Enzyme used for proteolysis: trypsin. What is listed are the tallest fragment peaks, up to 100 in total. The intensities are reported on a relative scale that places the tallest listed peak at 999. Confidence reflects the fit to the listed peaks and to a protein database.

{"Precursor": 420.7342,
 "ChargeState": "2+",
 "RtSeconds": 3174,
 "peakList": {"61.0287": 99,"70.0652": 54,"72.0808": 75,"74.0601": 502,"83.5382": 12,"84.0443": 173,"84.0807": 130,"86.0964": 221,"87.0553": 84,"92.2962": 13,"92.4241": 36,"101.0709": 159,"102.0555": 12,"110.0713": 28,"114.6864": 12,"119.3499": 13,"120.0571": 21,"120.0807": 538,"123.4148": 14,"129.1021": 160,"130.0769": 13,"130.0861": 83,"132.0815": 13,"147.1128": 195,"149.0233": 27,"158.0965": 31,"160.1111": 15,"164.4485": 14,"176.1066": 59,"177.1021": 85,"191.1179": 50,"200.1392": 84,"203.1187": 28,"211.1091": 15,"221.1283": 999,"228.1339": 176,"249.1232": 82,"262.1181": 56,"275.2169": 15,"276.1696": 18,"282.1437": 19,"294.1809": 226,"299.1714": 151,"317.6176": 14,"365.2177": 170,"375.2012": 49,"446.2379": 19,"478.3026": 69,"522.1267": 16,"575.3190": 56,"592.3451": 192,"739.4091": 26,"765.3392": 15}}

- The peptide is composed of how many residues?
  It has 7 residues.

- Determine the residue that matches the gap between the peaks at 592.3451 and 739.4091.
  Peak-to-peak difference 147.0640; matches phenylalanine (F), residue mass 147.0684.

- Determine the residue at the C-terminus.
  Residue: lysine (K).

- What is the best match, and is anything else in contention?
  TFNLAFK
Confidence: 99%

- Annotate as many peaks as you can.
  74.0601 a1 | 84.0807 K-17 immonium | 86.0964 L/I immonium | 87.0553 N immonium | 120.0807 F immonium | 129.1021 y1-18 | 130.0861 y1-17 | 147.1128 y1 | 200.1392 internal NL-28 | 221.1283 a2 | 228.1339 internal NL | 249.1232 b2 | 262.1181 internal FN | 276.1696 y2-18 | 294.1809 y2 | 299.1714 internal NLA | 365.2177 y3 | 375.2012 internal FNL | 446.2379 internal FNLA | 478.3026 y4 | 575.3190 y5-17 | 592.3451 y5 | 739.4091 y6

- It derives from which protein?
  Alanine dehydrogenase 1 (EGM89_02965, A0AB74KME4, Helicobacter pylori), residues 365 to 371; the same sequence is also encoded elsewhere (other genes: 14).

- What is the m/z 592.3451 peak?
  m/z: 592.3451 | Ion: y5 | Description: the last 5 residues (NLAFK), charge 1+

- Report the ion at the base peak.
  You are looking at a2 at m/z 221.1283, which corresponds to the first 2 residues (TF), charge 1+, minus CO.